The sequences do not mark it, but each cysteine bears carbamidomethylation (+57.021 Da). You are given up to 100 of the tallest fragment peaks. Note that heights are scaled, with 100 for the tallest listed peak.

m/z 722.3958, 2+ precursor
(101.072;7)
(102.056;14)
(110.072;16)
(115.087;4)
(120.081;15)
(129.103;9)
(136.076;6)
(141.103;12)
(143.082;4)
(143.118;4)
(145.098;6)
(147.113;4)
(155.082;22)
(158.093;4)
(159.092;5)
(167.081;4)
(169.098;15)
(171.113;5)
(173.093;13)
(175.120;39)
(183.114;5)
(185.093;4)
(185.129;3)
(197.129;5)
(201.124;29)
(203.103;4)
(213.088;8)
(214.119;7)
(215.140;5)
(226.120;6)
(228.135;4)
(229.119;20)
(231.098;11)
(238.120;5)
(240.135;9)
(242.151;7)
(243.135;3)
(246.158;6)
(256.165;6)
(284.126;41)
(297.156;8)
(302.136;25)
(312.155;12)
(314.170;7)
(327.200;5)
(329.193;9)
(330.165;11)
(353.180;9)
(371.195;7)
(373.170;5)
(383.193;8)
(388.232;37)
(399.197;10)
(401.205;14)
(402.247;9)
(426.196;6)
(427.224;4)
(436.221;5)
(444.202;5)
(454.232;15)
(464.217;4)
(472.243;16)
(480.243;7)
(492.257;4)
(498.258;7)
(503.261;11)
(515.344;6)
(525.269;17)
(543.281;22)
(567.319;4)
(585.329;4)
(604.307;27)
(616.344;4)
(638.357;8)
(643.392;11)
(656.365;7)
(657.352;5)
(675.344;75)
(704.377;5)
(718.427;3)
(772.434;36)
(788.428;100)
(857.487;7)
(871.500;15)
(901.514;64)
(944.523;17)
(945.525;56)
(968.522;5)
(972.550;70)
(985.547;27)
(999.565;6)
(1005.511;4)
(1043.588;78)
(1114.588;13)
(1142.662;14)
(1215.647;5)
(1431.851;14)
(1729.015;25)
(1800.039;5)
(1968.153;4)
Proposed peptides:
#1 ATEVAAILATDAAAR	99%
Mods: none; Monoisotopic mass: 1442.7729 Da; Bonds covered: 12 of 14; Source protein: Dibenzothiophene desulfurization enzyme C (soxC2, A0ABY3YX01); Position in protein: 25-39; Neutral mass: 1442.777 Da; Residues whose order the peaks leave open: A1-T2
Ions assigned: [(102.056, "immonium E"), (115.087, "int. AA-CO"), (143.082, "int. AA"), (143.118, "int. VA-CO"), (145.098, "a2+"), (155.082, "b2-H2O+"), (158.093, "y1-NH3+"), (171.113, "int. VA"), (173.093, "b2+"), (175.120, "y1+"), (185.129, "int. AI"), (201.124, "int. EV-CO"), (203.103, "int. TE-CO"), (213.088, "int. TE-H2O"), (214.119, "int. AAA"), (229.119, "int. EV"), (231.098, "int. TE"), (242.151, "int. VAA"), (246.158, "y2+"), (256.165, "int. AAI"), (284.126, "b3-H2O+"), (302.136, "b3+"), (312.155, "int. TEV-H2O"), (330.165, "int. TEV"), (371.195, "int. EVAA"), (383.193, "b4-H2O+"), (388.232, "y4+"), (401.205, "b4+"), (454.232, "b5-H2O+"), (472.243, "b5+"), (503.261, "y5+"), (525.269, "b6-H2O+"), (543.281, "b6+"), (604.307, "y6+"), (638.357, "b7-H2O+"), (656.365, "b7+"), (675.344, "y7+"), (788.428, "y8+"), (901.514, "y9+"), (972.550, "y10+"), (1043.588, "y11+"), (1142.662, "y12+")]

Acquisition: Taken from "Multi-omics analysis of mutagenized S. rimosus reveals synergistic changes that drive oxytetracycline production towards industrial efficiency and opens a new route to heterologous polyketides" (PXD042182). The specimen is from Streptomyces rimosus subsp. rimosus. Sample conditions: material: cells. Proteins were subjected to digestion with trypsin. Spectra from Q Exactive HF. The software merged each recognised isotope cluster into one peak at charge 1.